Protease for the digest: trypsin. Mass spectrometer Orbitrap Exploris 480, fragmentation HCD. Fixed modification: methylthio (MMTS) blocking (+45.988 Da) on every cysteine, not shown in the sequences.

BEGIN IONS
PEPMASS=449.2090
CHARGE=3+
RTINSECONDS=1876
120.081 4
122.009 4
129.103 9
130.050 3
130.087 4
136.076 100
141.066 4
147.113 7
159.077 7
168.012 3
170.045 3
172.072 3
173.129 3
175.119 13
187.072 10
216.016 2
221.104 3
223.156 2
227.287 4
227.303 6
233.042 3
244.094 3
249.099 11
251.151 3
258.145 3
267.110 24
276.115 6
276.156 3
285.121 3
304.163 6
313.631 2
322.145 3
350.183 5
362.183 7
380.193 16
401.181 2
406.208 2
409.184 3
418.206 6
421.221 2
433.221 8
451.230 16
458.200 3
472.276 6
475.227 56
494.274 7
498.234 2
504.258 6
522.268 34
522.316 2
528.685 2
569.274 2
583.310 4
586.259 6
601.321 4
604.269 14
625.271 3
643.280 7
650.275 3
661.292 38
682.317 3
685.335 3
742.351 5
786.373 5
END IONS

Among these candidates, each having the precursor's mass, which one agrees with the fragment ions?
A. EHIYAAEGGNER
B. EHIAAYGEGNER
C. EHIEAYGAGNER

Select B (EHIAAYGEGNER). Ion matches (b and y): 9 for A, 13 for B and 7 for C.

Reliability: 0.99
Peak assignments: 175.119 -> y1 | 304.163 -> y2 | 418.206 -> y3 | 475.227 -> y4 | 604.269 -> y5 | 661.292 -> y6 | 267.110 -> b2 | 380.193 -> b3 | 451.230 -> b4 | 522.268 -> b5 | 685.335 -> b6 | 742.351 -> b7 | 586.259 -> b11^2 | 401.181 -> y3-17 | 458.200 -> y4-17 | 643.280 -> y6-18 | 322.145 -> y6-18^2 | 249.099 -> b2-18 | 362.183 -> b3-18 | 433.221 -> b4-18 | 504.258 -> b5-18 | 494.274 -> a5 | 159.077 -> int. GE-28 | 172.072 -> int. GN | 187.072 -> int. GE | 223.156 -> int. HI-28 | 244.094 -> int. NE | 251.151 -> int. HI | 136.076 -> immonium Y